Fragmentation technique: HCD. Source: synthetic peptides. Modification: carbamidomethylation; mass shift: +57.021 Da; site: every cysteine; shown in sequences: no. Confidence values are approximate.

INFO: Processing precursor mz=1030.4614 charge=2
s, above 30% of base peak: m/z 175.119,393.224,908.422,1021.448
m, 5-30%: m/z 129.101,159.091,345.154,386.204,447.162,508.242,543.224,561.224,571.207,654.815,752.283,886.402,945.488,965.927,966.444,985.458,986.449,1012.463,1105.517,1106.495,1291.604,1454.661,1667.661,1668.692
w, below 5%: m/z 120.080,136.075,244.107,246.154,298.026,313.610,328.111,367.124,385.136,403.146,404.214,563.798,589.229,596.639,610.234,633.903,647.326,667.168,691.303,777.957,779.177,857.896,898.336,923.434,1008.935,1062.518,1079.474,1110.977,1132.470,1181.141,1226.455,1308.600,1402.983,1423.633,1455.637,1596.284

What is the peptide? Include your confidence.
EDTGWYWCGIQRDFAR (high)

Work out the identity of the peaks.
120.080 [imm F], 136.075 [imm Y], 159.091 [imm W], 175.119 [y1+], 244.107 [internal GW], 246.154 [y2+], 328.111 [b3-H2O+], 345.154 [internal TGW], 385.136 [b4-H2O+], 393.224 [y3+], 403.146 [b4+], 508.242 [y4+], 571.207 [b5-H2O+], 589.229 [b5+], 647.326 [y5-NH3+], 654.815 [y10++], 752.283 [b6+], 857.896 [y13++], 908.422 [y14++], 945.488 [y8-NH3+], 965.927 [y15++], 1021.448 [parent-H2O++], 1105.517 [y9-NH3+], 1291.604 [y10-NH3+], 1454.661 [y11-NH3+], 1667.661 [b13+]

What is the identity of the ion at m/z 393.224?
mz=393.224; ion=y3+; description=the last 3 residues (FAR), charge 1+